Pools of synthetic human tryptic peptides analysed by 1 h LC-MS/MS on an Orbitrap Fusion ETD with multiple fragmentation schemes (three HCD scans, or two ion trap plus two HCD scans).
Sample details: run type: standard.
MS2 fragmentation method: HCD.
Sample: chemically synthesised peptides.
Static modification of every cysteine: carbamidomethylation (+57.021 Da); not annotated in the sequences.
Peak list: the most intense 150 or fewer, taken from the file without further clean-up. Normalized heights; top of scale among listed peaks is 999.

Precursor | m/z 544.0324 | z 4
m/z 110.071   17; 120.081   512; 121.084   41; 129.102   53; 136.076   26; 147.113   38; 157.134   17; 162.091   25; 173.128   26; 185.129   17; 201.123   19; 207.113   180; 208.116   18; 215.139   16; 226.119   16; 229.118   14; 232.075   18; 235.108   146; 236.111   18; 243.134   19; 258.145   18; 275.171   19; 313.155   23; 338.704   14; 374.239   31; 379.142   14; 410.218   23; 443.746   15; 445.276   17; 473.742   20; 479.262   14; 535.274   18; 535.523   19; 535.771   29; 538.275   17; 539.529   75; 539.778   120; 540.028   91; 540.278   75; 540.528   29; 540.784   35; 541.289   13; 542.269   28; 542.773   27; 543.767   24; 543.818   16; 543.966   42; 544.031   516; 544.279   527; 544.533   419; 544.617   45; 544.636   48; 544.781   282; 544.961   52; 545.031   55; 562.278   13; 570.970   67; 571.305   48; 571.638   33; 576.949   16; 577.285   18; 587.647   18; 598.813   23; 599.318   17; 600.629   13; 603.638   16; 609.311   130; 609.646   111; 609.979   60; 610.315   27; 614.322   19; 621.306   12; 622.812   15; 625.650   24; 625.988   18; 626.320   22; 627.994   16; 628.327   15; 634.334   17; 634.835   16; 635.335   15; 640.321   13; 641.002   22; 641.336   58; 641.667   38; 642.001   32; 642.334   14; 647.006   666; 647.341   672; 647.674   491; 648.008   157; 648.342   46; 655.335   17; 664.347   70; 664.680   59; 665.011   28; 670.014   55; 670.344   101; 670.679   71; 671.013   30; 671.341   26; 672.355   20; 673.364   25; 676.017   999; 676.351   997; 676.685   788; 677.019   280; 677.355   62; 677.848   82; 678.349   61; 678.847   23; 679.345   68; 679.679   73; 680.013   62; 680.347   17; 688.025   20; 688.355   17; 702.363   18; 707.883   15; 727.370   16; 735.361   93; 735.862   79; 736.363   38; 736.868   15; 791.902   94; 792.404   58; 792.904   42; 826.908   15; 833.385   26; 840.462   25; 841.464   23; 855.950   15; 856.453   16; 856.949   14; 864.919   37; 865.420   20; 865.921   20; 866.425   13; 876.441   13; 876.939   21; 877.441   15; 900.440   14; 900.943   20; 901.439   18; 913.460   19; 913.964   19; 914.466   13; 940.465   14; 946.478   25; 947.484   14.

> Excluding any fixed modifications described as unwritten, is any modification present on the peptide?
None to report.

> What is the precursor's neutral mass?
Multiplying (m/z − 1.00728) by 4 gives a neutral mass of 2172.100 Da.

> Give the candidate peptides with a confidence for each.
FSLDKLDSAIHLCNNAVQK [very high, 99%]

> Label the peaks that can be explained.
110.071 → immonium H
120.081 → immonium F
121.084 → immonium F isotope
129.102 → y1-H2O
147.113 → y1
157.134 → int AI-CO
173.128 → int SL-CO
185.129 → int AI
201.123 → int SL
207.113 → a2
208.116 → a2 isotope
229.118 → int LD
235.108 → b2
236.111 → b2 isotope
258.145 → y2-NH3
275.171 → y2
374.239 → y3
410.218 → b7²⁺
445.276 → y4
473.742 → y8²⁺
539.529 → prec-H2O⁴⁺
539.778 → prec-NH3⁴⁺
540.028 → prec-NH3⁴⁺ isotope
540.278 → prec-NH3⁴⁺ 2nd isotope
540.528 → prec-NH3⁴⁺ 3rd isotope
542.269 → y9²⁺
542.773 → y9²⁺ isotope
544.031 → prec⁴⁺
544.279 → prec⁴⁺ isotope
544.533 → prec⁴⁺ 2nd isotope
544.781 → prec⁴⁺ 3rd isotope
570.970 → y15³⁺
571.305 → y15³⁺ isotope
571.638 → y15³⁺ 2nd isotope
576.949 → b15³⁺
577.285 → b15³⁺ isotope
598.813 → y10²⁺
599.318 → y10²⁺ isotope
600.629 → b16³⁺
609.311 → y16³⁺
609.646 → y16³⁺ isotope
609.979 → y16³⁺ 2nd isotope
610.315 → y16³⁺ 3rd isotope
614.322 → b11²⁺
634.334 → y11²⁺
634.835 → y11²⁺ isotope
635.335 → y11²⁺ 2nd isotope
647.006 → y17³⁺
647.341 → y17³⁺ isotope
647.674 → y17³⁺ 2nd isotope
648.008 → y17³⁺ 3rd isotope
673.364 → y6
676.017 → y18³⁺
676.351 → y18³⁺ isotope
676.685 → y18³⁺ 2nd isotope
677.019 → y18³⁺ 3rd isotope
677.848 → y12²⁺
678.349 → y12²⁺ isotope
678.847 → y12²⁺ 2nd isotope
735.361 → y13²⁺
735.862 → y13²⁺ isotope
736.363 → y13²⁺ 2nd isotope
736.868 → y13²⁺ 3rd isotope
791.902 → y14²⁺
792.404 → y14²⁺ isotope
792.904 → y14²⁺ 2nd isotope
833.385 → y7
855.950 → y15²⁺
856.453 → y15²⁺ isotope
856.949 → y15²⁺ 2nd isotope
864.919 → b15²⁺
865.420 → b15²⁺ isotope
865.921 → b15²⁺ 2nd isotope
866.425 → b15²⁺ 3rd isotope
900.440 → b16²⁺
900.943 → b16²⁺ isotope
901.439 → b16²⁺ 2nd isotope
913.460 → y16²⁺
913.964 → y16²⁺ isotope
914.466 → y16²⁺ 2nd isotope
946.478 → y8
947.484 → y8 isotope